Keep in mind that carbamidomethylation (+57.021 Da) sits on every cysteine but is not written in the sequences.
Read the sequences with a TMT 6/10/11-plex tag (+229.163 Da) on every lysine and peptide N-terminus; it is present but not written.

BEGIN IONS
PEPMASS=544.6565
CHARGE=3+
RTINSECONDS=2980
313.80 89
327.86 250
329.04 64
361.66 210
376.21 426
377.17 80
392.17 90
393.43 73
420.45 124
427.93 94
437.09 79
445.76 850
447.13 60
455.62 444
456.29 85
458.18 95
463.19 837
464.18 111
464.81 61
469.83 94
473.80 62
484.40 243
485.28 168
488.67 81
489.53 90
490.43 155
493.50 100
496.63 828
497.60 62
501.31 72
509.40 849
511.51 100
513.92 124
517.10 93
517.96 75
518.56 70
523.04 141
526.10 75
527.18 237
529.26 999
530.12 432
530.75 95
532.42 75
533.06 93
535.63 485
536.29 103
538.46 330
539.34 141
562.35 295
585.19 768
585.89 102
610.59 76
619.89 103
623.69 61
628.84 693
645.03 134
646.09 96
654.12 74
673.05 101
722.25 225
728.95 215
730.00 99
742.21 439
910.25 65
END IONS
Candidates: {"AILSQPACVSK": "99%"}
Mods: only the fixed ones
Elemental formula: C66[13C]8H128N16[15N]2O20S
Error: -0.3 ppm
Share of listed intensity explained: 48%
Cleavages seen: 7 of 10
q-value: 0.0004
Taxon: Mus musculus
Order taken from the database: A1-L3, S4-Q5
Fragment ions:
| m/z | ion |
|---|---|
| 361.66 | y4^2 |
| 376.21 | y1 |
| 377.17 | y1 isotope |
| 420.45 | b6^2 |
| 445.76 | y6^2 |
| 455.62 | b7^2 |
| 463.19 | y2 |
| 464.18 | y2 isotope |
| 527.18 | b3 |
| 535.63 | b8^2 |
| 538.46 | precursor-H2O^3 |
| 562.35 | y3 |
| 585.19 | b9^2 |
| 619.89 | b10-H2O^2 |
| 628.84 | b10^2 |
| 722.25 | y4 |
| 742.21 | b5 |
| 910.25 | b7 |

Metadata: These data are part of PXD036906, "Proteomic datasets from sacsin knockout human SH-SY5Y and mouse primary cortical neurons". Sample source (organism): Mus musculus. Peptides were produced with trypsin as the protease. For these spectra the fragmentation method was CID. Expect fragment mass errors of up to 0.5 m/z.